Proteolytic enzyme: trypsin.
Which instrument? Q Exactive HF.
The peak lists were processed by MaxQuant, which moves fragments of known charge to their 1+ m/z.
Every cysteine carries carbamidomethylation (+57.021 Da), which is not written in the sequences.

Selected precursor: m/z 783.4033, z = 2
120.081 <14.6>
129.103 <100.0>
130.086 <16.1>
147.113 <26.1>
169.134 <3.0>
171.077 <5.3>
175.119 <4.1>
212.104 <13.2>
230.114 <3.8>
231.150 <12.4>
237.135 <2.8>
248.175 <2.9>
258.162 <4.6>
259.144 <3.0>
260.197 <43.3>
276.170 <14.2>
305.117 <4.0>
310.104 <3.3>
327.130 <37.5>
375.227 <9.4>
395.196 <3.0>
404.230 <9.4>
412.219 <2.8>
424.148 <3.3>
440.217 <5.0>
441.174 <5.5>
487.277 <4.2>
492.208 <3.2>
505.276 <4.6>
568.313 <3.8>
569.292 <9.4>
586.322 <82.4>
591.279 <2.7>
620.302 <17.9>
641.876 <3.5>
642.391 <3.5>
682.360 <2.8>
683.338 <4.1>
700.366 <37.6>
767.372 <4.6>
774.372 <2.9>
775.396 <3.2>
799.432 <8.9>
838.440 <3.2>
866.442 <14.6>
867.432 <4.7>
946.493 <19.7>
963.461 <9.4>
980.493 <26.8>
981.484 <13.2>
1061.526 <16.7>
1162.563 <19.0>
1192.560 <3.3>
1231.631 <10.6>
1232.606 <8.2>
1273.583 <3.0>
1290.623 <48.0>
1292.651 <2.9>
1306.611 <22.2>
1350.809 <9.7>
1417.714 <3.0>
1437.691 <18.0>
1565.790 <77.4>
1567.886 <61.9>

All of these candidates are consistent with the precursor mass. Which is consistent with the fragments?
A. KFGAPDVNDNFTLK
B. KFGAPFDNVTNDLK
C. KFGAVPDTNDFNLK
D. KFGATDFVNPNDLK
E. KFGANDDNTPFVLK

D, sequence KFGATDFVNPNDLK. Matched fragment ions of the b and y series: 8 for A, 9 for B, 9 for C, 19 for D and 8 for E.

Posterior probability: 0.99
Identified fragments: y1-H2O at 129.103 | y5 at 586.322 | p at 1565.790 | y12 at 1290.623 | y2 at 260.197 | y6 at 700.366 | PND internal at 327.130 | b9 at 980.493 | y1 at 147.113 | b12 at 1306.611 | y8 at 946.493 | y10 at 1162.563 | y13 at 1437.691 | b6 at 620.302 | y9 at 1061.526 | y1-NH3 at 130.086 | Imm-F at 120.081 | b8 at 866.442 | b2 at 276.170 | NP internal at 212.104 | y3 at 375.227 | b9-NH3 at 963.461 | y5-NH3 at 569.292 | b4 at 404.230 | y7 at 799.432 | NPND internal at 441.174 | PNDL internal at 440.217 | b5 at 505.276 | b2-H2O at 258.162 | b7 at 767.372 | y6-NH3 at 683.338 | GAT internal at 230.114 | y5-H2O at 568.313 | a8 at 838.440 | b2-NH3 at 259.144 | a2 at 248.175 | y6-H2O at 682.360